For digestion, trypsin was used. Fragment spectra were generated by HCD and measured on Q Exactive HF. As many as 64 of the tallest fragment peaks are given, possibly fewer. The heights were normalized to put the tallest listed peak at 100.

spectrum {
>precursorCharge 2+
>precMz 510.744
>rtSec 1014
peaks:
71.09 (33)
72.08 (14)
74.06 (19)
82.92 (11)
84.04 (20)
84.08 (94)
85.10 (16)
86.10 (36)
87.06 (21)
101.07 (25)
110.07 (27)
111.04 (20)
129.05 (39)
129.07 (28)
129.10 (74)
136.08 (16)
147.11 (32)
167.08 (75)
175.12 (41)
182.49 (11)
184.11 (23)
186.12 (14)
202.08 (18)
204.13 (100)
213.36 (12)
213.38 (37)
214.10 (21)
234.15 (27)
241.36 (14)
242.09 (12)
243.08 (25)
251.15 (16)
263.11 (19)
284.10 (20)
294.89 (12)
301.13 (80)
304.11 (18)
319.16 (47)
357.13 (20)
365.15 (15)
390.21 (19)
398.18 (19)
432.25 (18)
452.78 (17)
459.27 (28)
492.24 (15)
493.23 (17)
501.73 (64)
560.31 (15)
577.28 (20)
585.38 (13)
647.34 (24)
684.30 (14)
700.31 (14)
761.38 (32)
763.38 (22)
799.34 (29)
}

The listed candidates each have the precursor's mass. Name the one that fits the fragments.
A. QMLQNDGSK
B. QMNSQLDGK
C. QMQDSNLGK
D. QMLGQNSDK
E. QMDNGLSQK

Choice B, QMNSQLDGK. Count of matched b and y ions: 3 for A, 7 for B, 3 for C, 2 for D and 2 for E.

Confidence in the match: secure, 99%
Assignments: 147.11 [y1+] | 204.13 [y2+] | 319.16 [y3+] | 432.25 [y4+] | 560.31 [y5+] | 647.34 [y6+] | 761.38 [y7+] | 129.10 [y1-H2O+] | 186.12 [y2-H2O+] | 242.09 [b2-H2O+] | 243.08 [b2-NH3+] | 357.13 [b3-NH3+] | 684.30 [b6-H2O+] | 799.34 [b7-H2O+] | 101.07 [a1+] | 501.73 [parent-H2O++] | 84.04 [imm Q-NH3] | 84.08 [imm K-NH3] | 86.10 [imm L/I] | 87.06 [imm N]